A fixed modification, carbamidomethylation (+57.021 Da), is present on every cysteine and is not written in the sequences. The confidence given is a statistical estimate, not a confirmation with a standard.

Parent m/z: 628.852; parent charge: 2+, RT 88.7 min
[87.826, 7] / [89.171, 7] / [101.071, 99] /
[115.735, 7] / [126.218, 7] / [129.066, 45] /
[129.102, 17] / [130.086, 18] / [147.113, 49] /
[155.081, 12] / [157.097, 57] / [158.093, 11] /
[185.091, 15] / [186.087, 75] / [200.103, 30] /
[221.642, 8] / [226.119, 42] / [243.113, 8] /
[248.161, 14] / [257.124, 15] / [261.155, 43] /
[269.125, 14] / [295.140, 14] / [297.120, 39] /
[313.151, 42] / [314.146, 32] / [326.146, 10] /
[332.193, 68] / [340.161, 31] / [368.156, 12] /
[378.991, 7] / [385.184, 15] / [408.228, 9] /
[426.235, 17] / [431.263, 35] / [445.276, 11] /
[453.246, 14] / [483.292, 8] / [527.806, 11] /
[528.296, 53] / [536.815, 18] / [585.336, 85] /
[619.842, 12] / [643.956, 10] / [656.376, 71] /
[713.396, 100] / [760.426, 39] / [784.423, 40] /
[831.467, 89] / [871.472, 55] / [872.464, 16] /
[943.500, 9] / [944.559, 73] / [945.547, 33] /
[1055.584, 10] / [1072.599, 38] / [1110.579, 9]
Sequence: SPQLASRPTATK (very high, 99%)
Modified residues: none
Bonds covered: 7 of 11
Measured neutral mass: 1255.689 Da
Termini: one end was not made by the enzyme
Stretches of unproven order: S6-A10
Labelled peaks: imm. Q at 101.071, y1-H2O at 129.102, y1-NH3 at 130.086, y1 at 147.113, a2 at 157.097, b2 at 185.091, internal PQ at 226.119, y2 at 248.161, b3-H2O at 295.140, b3 at 313.151, b4-H2O at 408.228, b4 at 426.235, y10-H2O++ at 527.806, y10-NH3++ at 528.296, y10++ at 536.815, y11++ at 585.336, precursor-H2O++ at 619.842, y6-NH3 at 656.376, y7 at 760.426, y8 at 831.467, y9 at 944.559, y10-NH3 at 1055.584, y10 at 1072.599, b11 at 1110.579

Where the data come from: The sample: organism: Helicobacter pylori. Proteins were cut into peptides with trypsin.